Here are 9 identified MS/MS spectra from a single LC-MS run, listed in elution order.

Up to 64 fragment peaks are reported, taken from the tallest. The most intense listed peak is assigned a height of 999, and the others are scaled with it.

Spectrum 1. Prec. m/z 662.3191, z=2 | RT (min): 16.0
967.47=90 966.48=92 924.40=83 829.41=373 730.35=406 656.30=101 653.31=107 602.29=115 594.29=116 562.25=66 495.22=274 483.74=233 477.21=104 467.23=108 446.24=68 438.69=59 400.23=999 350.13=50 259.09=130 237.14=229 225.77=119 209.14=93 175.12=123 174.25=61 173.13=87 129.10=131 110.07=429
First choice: EEVHVQSDPAGR 0.99
Mods: none
Error: +1.6 ppm
Matched intensity: 83%
Cleavages seen: 7 of 11
Residues whose order the peaks leave open: S7-D8, P9-G11
What each peak is: imm H (110.07); y1 (175.12); internal VH-CO (209.14); internal VH (237.14); b2 (259.09); y4 (400.23); a4 (467.23); b4-H2O (477.21); y9^2 (483.74); b4 (495.22); b5 (594.29); y6 (602.29); prec-H2O^2 (653.31); y7 (730.35); y8 (829.41); b8 (924.40); y9 (966.48)

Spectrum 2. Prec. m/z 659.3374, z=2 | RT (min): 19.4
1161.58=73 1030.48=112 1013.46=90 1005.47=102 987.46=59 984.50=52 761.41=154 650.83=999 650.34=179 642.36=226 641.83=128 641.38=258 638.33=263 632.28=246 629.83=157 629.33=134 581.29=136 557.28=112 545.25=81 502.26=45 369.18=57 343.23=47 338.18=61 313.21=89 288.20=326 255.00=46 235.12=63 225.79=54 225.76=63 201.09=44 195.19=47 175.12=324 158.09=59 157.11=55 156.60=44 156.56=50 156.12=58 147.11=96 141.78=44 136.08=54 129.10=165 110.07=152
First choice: RREDNMVEIR 0.95
Mods: none
Error: -1.3 ppm
Matched intensity: 51%
Cleavages seen: 5 of 9
Residues whose order the peaks leave open: E3-D4, N5-E8
What each peak is: y1-H2O (157.11); y1-NH3 (158.09); y1 (175.12); y2 (288.20); b2 (313.21); b4 (557.28); y9^2 (581.29); prec-H2O^2 (650.34); prec-NH3^2 (650.83); y6 (761.41); y8-H2O (987.46); y8 (1005.47); b8-NH3 (1013.46); b8 (1030.48); y9 (1161.58)

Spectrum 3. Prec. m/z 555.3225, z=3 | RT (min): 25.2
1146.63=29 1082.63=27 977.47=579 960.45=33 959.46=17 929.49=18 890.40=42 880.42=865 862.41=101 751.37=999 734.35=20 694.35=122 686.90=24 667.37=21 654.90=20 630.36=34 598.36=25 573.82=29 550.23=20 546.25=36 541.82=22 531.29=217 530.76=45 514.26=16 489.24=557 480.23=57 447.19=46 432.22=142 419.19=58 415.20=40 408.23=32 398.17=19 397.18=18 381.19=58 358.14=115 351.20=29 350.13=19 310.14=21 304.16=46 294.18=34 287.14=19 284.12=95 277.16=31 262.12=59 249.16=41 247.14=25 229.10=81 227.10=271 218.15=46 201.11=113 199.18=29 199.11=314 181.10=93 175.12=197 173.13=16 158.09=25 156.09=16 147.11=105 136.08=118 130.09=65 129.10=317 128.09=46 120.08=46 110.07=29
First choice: KYLLGTSM[+15.9949]ARPVIAK 0.90
Mods: oxidation on M8
Error: -2.1 ppm
Matched intensity: 13%
Cleavages seen: 6 of 14
Residues whose order the peaks leave open: K1-Y2, G5-V12
What each peak is: y1-H2O (129.10); y1-NH3 (130.09); imm Y (136.08); y1 (147.11); y2 (218.15); y11-CH4SO^2 (541.82); y11^2 (573.82); y12-CH4SO^2 (598.36); y12^2 (630.36); y13-CH4SO^2 (654.90); b12^2 (667.37); y13^2 (686.90); y11-CH4SO (1082.63); y11 (1146.63)

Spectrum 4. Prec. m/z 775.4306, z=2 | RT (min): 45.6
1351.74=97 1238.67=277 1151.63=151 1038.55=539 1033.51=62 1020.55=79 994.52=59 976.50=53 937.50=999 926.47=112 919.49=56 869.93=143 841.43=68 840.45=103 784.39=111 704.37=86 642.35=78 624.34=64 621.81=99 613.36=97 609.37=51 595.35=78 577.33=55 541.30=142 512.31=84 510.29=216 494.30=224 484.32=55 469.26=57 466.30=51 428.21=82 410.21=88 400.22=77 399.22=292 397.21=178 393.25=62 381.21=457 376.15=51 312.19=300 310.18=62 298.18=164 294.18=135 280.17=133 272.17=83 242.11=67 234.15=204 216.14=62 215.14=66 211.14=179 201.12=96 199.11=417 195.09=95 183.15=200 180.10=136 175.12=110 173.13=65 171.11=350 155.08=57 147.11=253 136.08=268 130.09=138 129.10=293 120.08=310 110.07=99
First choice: TPLSITPGSSVLYSK 0.99
Mods: none
Error: +4.3 ppm
Matched intensity: 77%
Cleavages seen: 11 of 14
Residues whose order the peaks leave open: T1-P2, G8-S10
What each peak is: y1-H2O (129.10); y1-NH3 (130.09); imm Y (136.08); y1 (147.11); internal PG (155.08); a2 (171.11); internal LS-CO (173.13); internal PL-CO (183.15); b2 (199.11); internal LS (201.12); internal PL (211.14); internal IT (215.14); y2-H2O (216.14); y2 (234.15); internal PGS (242.11); internal PLS-H2O (280.17); b3-H2O (294.18); internal PLS (298.18); b3 (312.19); b4-H2O (381.21); y3 (397.21); b4 (399.22); internal PGSSV (428.21); y9^2 (469.26); a5 (484.32); b5-H2O (494.30); y4 (510.29); b5 (512.31); internal PGSSVL (541.30); b6-H2O (595.35); y5 (609.37); b6 (613.36); y8 (840.45); y9-H2O (919.49); y9 (937.50); y10 (1038.55); y11 (1151.63); y12 (1238.67); y13 (1351.74)

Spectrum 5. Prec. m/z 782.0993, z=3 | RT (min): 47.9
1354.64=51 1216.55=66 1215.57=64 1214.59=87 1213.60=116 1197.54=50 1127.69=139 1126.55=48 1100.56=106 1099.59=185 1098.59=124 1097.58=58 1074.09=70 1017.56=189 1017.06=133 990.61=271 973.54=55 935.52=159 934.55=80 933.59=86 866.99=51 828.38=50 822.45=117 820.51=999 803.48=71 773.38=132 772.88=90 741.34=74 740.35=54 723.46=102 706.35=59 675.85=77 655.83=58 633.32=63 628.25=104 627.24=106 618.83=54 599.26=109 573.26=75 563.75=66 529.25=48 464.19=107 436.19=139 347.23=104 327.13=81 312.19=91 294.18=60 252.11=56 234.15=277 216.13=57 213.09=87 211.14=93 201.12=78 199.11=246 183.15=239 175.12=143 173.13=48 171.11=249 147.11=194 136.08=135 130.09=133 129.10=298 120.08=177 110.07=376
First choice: TPISGGVQSATFAHGLPPPALAVR 0.90
Mods: none
Error: +2.6 ppm
Matched intensity: 48%
Cleavages seen: 10 of 23
Residues whose order the peaks leave open: T1-P2, G5-V7, Q8-A13, P18-V23
What each peak is: imm H (110.07); imm F (120.08); a2 (171.11); internal IS-CO (173.13); y1 (175.12); internal PI-CO (183.15); b2 (199.11); internal IS (201.12); internal PI (211.14); b3-H2O (294.18); b3 (312.19); b15^2 (706.35); y7 (723.46); y8-NH3 (803.48); y8 (820.51); y17^2 (866.99); y9 (933.59); y20^2 (973.54); y10 (990.61); y21^2 (1017.06); y21^2 M+1 (1017.56); y11 (1127.69)

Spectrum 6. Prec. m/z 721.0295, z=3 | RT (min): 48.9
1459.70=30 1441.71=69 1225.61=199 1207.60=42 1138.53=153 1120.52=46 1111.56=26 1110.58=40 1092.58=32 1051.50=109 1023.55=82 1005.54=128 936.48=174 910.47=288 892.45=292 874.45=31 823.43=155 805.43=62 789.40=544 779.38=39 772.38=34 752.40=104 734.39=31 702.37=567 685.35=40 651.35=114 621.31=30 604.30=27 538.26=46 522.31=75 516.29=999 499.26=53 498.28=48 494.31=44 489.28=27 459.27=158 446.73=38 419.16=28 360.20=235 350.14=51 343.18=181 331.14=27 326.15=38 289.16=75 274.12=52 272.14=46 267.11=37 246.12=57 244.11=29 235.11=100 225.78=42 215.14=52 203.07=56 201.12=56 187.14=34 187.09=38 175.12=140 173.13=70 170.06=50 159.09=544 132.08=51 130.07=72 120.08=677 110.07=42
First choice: LTGLHETASISDFSWGVANR 0.99
Mods: none
Error: +3.1 ppm
Matched intensity: 93%
Cleavages seen: 16 of 19
Residues whose order the peaks leave open: L1-T2, G3-H5
What each peak is: imm H (110.07); imm F (120.08); imm W (159.09); internal SI-CO (173.13); y1 (175.12); a2 (187.14); internal SI (201.12); internal SD (203.07); b2 (215.14); internal FS (235.11); internal WG (244.11); internal SW-CO (246.12); internal HE (267.11); y2-NH3 (272.14); internal SW (274.12); y2 (289.16); internal SWG (331.14); y3-NH3 (343.18); internal SDF (350.14); y3 (360.20); b9-H2O^2 (446.73); y4 (459.27); a5 (494.31); y5-NH3 (499.26); y5 (516.29); b5 (522.31); b12-H2O^2 (604.30); b6 (651.35); y6-NH3 (685.35); y6 (702.37); b7-H2O (734.39); b7 (752.40); y7-NH3 (772.38); y7 (789.40); b8-H2O (805.43); b8 (823.43); b9-H2O (892.45); b9 (910.47); y8 (936.48); b10-H2O (1005.54); b10 (1023.55); y9 (1051.50); b11-H2O (1092.58); b11 (1110.58); y10-H2O (1120.52); y10 (1138.53); b12-H2O (1207.60); b12 (1225.61); b14-H2O (1441.71); b14 (1459.70)

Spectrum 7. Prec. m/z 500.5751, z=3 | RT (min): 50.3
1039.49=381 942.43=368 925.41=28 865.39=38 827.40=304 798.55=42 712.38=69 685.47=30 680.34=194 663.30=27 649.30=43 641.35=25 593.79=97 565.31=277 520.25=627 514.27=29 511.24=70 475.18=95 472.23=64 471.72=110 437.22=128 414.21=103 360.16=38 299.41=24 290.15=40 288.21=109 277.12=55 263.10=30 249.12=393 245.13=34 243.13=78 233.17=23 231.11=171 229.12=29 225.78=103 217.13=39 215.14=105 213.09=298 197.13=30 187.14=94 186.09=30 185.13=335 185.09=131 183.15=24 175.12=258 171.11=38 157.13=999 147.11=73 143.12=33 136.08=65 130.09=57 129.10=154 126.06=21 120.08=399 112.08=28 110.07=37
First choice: ALEFPDFDKFDR 0.99
Mods: none
Error: -3.8 ppm
Matched intensity: 81%
Cleavages seen: 10 of 11
Residues whose order the peaks leave open: A1-L2
What each peak is: imm F (120.08); a2 (157.13); y1 (175.12); internal PD-CO (185.09); b2 (185.13); internal PD (213.09); internal LE-CO (215.14); internal FP-CO (217.13); internal LE (243.13); internal FP (245.13); internal EF-CO (249.12); internal DF (263.10); internal EF (277.12); y2 (290.15); internal FPD (360.16); y6^2 (414.21); y3 (437.22); y7^2 (471.72); internal PDFD (475.18); y8-H2O^2 (511.24); y8^2 (520.25); y4 (565.31); y9^2 (593.79); y10-H2O^2 (649.30); b11^2 (663.30); y5 (680.34); y6 (827.40); y7-NH3 (925.41); y7 (942.43); y8 (1039.49)

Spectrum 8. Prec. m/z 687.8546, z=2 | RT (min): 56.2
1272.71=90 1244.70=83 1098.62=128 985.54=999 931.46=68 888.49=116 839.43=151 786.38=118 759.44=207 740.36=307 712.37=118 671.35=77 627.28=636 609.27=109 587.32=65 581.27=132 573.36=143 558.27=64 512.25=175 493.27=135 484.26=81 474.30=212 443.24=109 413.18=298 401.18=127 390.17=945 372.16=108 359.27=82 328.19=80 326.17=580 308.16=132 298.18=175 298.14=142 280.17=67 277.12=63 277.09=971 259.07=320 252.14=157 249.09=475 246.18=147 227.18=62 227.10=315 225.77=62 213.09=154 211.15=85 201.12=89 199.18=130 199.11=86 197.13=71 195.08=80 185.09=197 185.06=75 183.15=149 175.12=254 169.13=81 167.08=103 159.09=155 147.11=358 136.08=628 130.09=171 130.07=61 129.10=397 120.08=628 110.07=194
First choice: M[+15.9949]ELPEWVDIVK 0.99
Mods: oxidation on M1
Error: +3.3 ppm
Matched intensity: 64%
Cleavages seen: 9 of 10
Residues whose order the peaks leave open: M1-E2
What each peak is: y1-H2O (129.10); y1-NH3 (130.09); y1 (147.11); imm W (159.09); internal LP-CO (183.15); internal PE-CO (199.11); internal LP (211.15); b2-CH4SO (213.09); internal PE (227.10); y2 (246.18); a2 (249.09); b2-H2O (259.07); b2 (277.09); b3-CH4SO (326.17); internal VDI (328.19); y3 (359.27); b3-H2O (372.16); b3 (390.17); internal WVD (401.18); internal PEW (413.18); y4 (474.30); y8^2 (493.27); internal PEWV (512.25); y5 (573.36); internal PEWVD (627.28); y6 (759.44); y7 (888.49); y8 (985.54); y9 (1098.62)

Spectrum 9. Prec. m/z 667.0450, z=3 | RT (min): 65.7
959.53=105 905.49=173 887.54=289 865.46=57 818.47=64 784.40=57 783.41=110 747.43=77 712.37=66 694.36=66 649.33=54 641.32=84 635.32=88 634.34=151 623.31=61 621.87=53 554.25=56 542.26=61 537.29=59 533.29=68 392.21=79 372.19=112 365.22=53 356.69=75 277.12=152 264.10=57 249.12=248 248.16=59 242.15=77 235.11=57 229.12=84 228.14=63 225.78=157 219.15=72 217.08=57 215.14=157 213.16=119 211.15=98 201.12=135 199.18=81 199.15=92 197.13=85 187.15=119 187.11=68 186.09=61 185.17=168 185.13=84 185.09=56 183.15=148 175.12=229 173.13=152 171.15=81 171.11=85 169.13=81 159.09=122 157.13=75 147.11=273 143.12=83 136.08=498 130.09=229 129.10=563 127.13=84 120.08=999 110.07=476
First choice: LQELNNAVLVSALTGDLTK 0.90
Mods: none
Error: +6.7 ppm
Matched intensity: 23%
Cleavages seen: 10 of 18
Residues whose order the peaks leave open: L1-Q2, E3-N6, V8-V10, G15-L17
What each peak is: y1-H2O (129.10); y1-NH3 (130.09); y1 (147.11); b2 (242.15); y2 (248.16); y5 (533.29); y6 (634.34); b6-H2O (694.36); b6 (712.37); y7 (747.43); b7 (783.41); y8 (818.47); y9 (905.49)

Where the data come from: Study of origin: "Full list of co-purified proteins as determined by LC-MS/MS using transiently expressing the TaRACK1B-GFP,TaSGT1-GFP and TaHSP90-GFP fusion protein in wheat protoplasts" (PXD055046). Organism: Triticum aestivum. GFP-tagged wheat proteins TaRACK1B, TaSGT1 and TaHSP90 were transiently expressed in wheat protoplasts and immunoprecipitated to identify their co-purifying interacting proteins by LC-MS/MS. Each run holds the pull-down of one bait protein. Sample details: material: protoplasts; genotype: transient expression of TaSGT1-GFP; treatment: bait TaSGT1-GFP; time: 16 h after transfection; extract: immunoprecipitation eluate. Digestion of the proteins employed trypsin. Tandem mass spectra were obtained by HCD.